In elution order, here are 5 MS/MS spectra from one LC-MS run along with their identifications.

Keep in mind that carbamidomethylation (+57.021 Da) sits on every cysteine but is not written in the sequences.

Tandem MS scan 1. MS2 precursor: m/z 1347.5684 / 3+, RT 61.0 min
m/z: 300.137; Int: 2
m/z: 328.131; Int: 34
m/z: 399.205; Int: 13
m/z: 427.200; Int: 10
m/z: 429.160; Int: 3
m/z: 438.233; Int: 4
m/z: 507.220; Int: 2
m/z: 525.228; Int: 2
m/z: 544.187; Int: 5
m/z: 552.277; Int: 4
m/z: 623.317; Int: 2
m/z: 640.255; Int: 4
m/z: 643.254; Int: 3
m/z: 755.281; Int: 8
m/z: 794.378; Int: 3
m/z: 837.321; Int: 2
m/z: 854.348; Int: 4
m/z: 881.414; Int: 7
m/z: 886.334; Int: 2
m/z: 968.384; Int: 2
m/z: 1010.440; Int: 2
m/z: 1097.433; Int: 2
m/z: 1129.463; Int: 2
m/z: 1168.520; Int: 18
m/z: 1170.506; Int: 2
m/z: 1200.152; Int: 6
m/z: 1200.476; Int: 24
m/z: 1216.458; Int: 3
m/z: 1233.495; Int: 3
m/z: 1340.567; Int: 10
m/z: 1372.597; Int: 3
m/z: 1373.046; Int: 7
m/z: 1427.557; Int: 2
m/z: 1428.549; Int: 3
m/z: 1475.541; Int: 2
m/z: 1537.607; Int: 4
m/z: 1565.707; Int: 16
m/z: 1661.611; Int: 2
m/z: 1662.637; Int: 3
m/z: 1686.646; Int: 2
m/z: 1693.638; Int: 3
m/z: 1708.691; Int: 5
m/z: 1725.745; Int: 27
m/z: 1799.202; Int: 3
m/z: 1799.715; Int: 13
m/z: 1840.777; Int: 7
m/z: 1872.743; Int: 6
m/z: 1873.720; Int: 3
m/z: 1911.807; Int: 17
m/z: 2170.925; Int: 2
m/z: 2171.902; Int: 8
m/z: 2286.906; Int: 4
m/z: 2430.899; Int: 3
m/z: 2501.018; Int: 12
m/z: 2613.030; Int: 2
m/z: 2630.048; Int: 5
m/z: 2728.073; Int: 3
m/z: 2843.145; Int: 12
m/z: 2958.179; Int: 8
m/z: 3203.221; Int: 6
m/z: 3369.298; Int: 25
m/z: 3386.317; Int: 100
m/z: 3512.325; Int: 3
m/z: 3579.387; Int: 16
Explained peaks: [(3386.317, "y_31"), (1725.745, "y_16"), (3369.298, "y_31-NH3"), (1200.476, "y_22 2+"), (1168.520, "y_11"), (1911.807, "y_18"), (3579.387, "y_33-H2O"), (1565.707, "y_15"), (1799.715, "y_33 2+ 13C"), (2843.145, "y_26"), (2501.018, "y_23"), (1340.567, "y_13"), (2958.179, "y_27"), (881.414, "y_8"), (1840.777, "y_17"), (544.187, "int(PSEDD)"), (2630.048, "y_24"), (1708.691, "y_16-NH3"), (640.255, "int(PNPSED)"), (552.277, "y_4"), (438.233, "y_3"), (429.160, "int(PSED)"), (1799.202, "y_33 2+"), (794.378, "y_7"), (1428.549, "b_26-NH3 2+"), (643.254, "int(PSEDDV)"), (525.228, "int(PNPSE)"), (623.317, "y_5"), (2170.925, "y_20"), (1010.440, "y_9"), (2613.030, "y_24-NH3")]
Proposed peptide: CIAVPNPSEDDVNETNDCVADCPKGDGTESGNANYQK - 99%
Mods: only the fixed ones
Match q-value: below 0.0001
Species: Sordaria macrospora
Order not shown by the fragments: C1-V4, P5-N6, P7-D10, V12-N13, N16-D17, C18-V19, P23-K24, G25-D26, G27-T28, G31-N32, Y35-K37

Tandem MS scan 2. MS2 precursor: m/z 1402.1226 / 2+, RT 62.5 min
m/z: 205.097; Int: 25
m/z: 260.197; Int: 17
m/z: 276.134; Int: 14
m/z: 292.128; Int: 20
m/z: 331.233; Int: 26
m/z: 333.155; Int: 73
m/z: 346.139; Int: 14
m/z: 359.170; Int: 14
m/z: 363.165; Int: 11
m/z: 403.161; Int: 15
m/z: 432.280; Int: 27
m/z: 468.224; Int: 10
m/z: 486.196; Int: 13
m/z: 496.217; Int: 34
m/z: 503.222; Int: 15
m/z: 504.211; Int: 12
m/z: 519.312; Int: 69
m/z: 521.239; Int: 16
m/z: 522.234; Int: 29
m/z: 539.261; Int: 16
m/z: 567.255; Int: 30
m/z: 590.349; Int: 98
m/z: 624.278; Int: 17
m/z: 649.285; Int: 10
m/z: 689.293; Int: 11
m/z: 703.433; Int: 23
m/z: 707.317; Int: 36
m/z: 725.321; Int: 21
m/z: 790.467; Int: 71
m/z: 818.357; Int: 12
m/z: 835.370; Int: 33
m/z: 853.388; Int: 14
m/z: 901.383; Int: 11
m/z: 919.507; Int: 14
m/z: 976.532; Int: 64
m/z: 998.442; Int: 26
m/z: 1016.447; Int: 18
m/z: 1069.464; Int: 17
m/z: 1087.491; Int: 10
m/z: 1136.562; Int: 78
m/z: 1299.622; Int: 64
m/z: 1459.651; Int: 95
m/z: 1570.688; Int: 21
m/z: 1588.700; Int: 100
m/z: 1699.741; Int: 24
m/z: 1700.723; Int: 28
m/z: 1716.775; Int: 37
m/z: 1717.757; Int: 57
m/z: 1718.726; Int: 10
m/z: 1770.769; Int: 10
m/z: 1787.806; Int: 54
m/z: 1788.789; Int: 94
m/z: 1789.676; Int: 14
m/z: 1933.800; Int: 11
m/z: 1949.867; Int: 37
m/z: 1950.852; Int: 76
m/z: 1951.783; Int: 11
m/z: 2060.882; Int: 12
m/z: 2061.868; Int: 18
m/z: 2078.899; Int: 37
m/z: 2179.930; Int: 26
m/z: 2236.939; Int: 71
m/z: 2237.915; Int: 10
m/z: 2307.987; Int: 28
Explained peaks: [(1588.700, "y_14"), (590.349, "y_6"), (1459.651, "y_13"), (1136.562, "y_11"), (1950.852, "y_17"), (333.155, "b_3"), (790.467, "y_8"), (519.312, "y_5"), (976.532, "y_10"), (1299.622, "y_12"), (1787.806, "y_16"), (2078.899, "y_18"), (707.317, "b_7-H2O"), (496.217, "b_4"), (835.370, "b_8-H2O"), (567.255, "b_5"), (432.280, "y_4"), (998.442, "b_9-H2O"), (331.233, "y_3"), (205.097, "b_2"), (1699.741, "y_15-NH3"), (703.433, "y_7"), (1570.688, "y_14-H2O"), (725.321, "b_7"), (292.128, "int(QY)"), (1016.447, "b_9"), (2061.868, "y_18-NH3"), (260.197, "y_2"), (624.278, "b_6"), (1069.464, "b_10-H2O"), (539.261, "a_5"), (919.507, "y_9"), (276.134, "int(FQ)"), (853.388, "b_8"), (2060.882, "y_18-H2O"), (363.165, "int(QYA)"), (468.224, "a_4"), (1770.769, "y_16-NH3"), (1087.491, "b_10")]
Proposed peptide: GFQYAGTQYAQECYCGESIASTALK - 99%
Mods: only the fixed ones
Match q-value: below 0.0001
Species: Sordaria macrospora
Order not shown by the fragments: G1-F2, L24-K25

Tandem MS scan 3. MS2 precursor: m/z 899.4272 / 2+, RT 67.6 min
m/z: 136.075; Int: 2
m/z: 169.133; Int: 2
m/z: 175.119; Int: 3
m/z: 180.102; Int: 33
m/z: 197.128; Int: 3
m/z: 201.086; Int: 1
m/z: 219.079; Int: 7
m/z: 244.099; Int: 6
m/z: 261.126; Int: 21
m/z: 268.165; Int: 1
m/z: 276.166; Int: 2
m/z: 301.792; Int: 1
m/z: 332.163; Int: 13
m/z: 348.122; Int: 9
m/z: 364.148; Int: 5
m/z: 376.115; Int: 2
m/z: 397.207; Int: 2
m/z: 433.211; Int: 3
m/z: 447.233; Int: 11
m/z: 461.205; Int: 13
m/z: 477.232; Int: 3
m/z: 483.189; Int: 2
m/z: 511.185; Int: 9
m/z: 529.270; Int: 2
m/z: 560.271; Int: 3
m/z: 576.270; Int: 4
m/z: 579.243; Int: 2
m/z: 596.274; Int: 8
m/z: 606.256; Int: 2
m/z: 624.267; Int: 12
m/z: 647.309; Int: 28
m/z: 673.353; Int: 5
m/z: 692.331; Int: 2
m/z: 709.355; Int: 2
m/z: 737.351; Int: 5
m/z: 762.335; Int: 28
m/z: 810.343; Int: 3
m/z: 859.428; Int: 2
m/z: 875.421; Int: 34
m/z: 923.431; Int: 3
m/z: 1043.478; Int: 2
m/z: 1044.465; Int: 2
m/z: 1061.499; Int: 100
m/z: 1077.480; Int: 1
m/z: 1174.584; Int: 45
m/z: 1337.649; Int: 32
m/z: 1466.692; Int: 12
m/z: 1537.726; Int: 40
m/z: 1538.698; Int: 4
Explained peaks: [(1061.499, "y_9"), (1174.584, "y_10"), (1537.726, "y_13"), (875.421, "y_8"), (1337.649, "y_11"), (762.335, "y_7"), (647.309, "y_6"), (261.126, "b_2"), (332.163, "b_3"), (461.205, "b_4"), (1466.692, "y_12"), (624.267, "b_5"), (447.233, "y_4"), (348.122, "int(M[+15.9949]AE)"), (511.185, "int(M[+15.9949]AEY)"), (596.274, "a_5"), (219.079, "int(M[+15.9949]A)"), (673.353, "b_6-CH4SO"), (364.148, "int(AEY)"), (737.351, "b_6"), (576.270, "y_5"), (923.431, "b_7"), (560.271, "b_5-CH4SO"), (197.128, "b_2-CH4SO"), (175.119, "y_1"), (433.211, "a_4"), (477.232, "int(AEYI)"), (709.355, "a_6"), (1044.465, "y_9-NH3"), (859.428, "b_7-CH4SO"), (606.256, "b_5-H2O"), (136.075, "imm Y"), (397.207, "b_4-CH4SO"), (276.166, "y_2"), (201.086, "int(AE)"), (268.165, "b_3-CH4SO")]
Proposed peptide: IM[+15.9949]AEYIWIDAEGNTR - 99%
Mods: oxidation on M2
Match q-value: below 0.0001
Species: Sordaria macrospora
Order not shown by the fragments: I1-M2, G12-N13

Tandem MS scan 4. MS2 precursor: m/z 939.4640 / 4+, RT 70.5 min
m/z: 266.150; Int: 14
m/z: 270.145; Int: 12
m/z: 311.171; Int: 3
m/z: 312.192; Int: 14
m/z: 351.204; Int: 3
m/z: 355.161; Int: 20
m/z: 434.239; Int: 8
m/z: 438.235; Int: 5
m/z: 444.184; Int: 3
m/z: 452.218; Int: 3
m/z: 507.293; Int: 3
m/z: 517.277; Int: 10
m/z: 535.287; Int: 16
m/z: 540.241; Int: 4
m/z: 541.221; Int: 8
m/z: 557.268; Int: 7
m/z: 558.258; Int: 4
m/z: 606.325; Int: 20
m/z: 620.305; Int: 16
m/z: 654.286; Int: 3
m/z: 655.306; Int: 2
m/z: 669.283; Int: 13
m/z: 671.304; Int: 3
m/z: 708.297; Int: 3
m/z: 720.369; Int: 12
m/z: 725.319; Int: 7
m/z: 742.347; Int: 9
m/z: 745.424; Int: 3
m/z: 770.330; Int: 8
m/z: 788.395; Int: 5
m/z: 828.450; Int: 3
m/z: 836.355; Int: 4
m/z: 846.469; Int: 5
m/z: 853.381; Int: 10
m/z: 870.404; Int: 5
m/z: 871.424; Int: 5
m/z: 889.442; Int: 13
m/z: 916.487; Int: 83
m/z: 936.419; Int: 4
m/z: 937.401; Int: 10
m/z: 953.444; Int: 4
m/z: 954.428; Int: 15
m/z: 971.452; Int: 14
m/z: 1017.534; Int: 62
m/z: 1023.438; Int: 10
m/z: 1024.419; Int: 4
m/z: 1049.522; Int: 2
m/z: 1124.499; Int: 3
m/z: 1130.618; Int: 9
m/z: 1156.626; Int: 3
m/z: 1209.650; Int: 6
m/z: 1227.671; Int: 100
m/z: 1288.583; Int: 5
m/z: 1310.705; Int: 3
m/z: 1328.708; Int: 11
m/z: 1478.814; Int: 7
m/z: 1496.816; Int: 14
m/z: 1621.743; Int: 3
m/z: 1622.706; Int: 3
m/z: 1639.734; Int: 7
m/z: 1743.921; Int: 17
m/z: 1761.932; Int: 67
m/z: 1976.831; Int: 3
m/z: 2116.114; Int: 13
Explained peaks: [(1227.671, "y_12"), (916.487, "y_9"), (1017.534, "y_10"), (355.161, "int(PQE)"), (606.325, "y_6"), (620.305, "int(PQEPPA)"), (535.287, "int(PPAPAT)"), (954.428, "b_10-NH3"), (1496.816, "y_15"), (266.150, "int(PPA)"), (312.192, "int(TPI)"), (971.452, "b_10"), (2116.114, "y_21"), (720.369, "y_7"), (270.145, "int(ATP)"), (1328.708, "y_13"), (853.381, "b_9-NH3"), (742.347, "b_7"), (1130.618, "y_11"), (434.239, "int(PPAPA)"), (541.221, "int(PAADAD)"), (1478.814, "y_15-H2O"), (557.268, "b_5"), (725.319, "b_7-NH3"), (1639.734, "b_17"), (1209.650, "y_12-H2O"), (438.235, "y_4"), (870.404, "b_9"), (953.444, "b_10-H2O"), (540.241, "b_5-NH3"), (1622.706, "b_17-NH3"), (1310.705, "y_13-H2O"), (444.184, "b_4"), (351.204, "y_3"), (311.171, "int(PVN)"), (654.286, "b_6-NH3"), (671.304, "b_6")]
Proposed peptide: SNQNLNAGATPAADADQPQEPPAPATPITPVNPASFGK - 85%; else SNQNLNAGATPAADADQPQEPPAPATPITPVNAPSFGK - 5%
Two adjacent residues could be the other way round.
Mods: none
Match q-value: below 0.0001
Species: Sordaria macrospora
Order not shown by the fragments: S1-N4, G8-A9, P11-Q17, P18-A23, P24-A25, P30-V31, P33-A34, F36-K38

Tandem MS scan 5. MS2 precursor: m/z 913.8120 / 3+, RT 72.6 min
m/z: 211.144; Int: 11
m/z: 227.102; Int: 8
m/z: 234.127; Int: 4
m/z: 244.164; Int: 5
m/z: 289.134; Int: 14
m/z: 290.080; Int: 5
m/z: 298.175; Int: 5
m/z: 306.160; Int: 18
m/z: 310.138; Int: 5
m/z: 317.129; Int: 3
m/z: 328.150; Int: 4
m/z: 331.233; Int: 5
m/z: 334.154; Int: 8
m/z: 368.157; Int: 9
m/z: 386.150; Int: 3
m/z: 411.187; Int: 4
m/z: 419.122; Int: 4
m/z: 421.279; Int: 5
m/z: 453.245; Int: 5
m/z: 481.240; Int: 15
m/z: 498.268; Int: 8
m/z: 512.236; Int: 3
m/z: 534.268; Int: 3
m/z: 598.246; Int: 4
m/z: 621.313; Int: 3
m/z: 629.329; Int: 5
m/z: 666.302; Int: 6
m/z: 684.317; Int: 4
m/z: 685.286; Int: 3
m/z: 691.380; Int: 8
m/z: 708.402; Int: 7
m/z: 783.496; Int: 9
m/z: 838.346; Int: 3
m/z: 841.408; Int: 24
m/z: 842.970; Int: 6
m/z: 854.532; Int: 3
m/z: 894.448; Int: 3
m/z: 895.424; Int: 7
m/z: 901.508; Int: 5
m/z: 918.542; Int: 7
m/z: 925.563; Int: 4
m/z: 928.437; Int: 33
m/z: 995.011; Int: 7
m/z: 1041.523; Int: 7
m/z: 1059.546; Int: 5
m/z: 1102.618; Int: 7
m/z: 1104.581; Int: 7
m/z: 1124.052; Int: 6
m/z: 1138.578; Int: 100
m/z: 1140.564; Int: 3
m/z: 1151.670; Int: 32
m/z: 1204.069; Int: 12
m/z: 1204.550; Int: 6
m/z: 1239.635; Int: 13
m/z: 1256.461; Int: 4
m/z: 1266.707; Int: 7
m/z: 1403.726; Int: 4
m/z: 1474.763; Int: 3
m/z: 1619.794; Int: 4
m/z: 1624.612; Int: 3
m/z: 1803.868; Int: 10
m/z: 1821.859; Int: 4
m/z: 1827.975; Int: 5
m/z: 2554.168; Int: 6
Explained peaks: [(1138.578, "y_10"), (928.437, "y_8"), (841.408, "y_7"), (306.160, "y_5-H2O 2+"), (481.240, "b_6-NH3"), (1239.635, "y_11"), (211.144, "int(PL)"), (1803.868, "y_17-H2O"), (691.380, "b_8-NH3"), (498.268, "b_6"), (227.102, "int(PE)"), (708.402, "b_8"), (918.542, "b_10"), (1041.523, "y_9"), (1102.618, "b_12"), (244.164, "y_2"), (901.508, "b_10-NH3"), (310.138, "int(PET-H2O)"), (298.175, "int(LPS)"), (421.279, "int(PLPL)"), (629.329, "y_5"), (411.187, "int(PSPE)"), (1821.859, "y_17"), (1619.794, "y_15-H2O"), (598.246, "int(PDQEQ)"), (328.150, "int(PET)"), (512.236, "int(PSPET)")]
Proposed peptide: LANAGAPLPLPSPETATPISPDQEQPK - 90%
Mods: none
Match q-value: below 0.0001
Species: Sordaria macrospora
Order not shown by the fragments: L1-A6, P7-L8, P9-L10, P11-S12, P13-A16, P21-D22, Q23-Q25, P26-K27

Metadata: Material from Sordaria macrospora was analysed. The proteins had been digested by trypsin.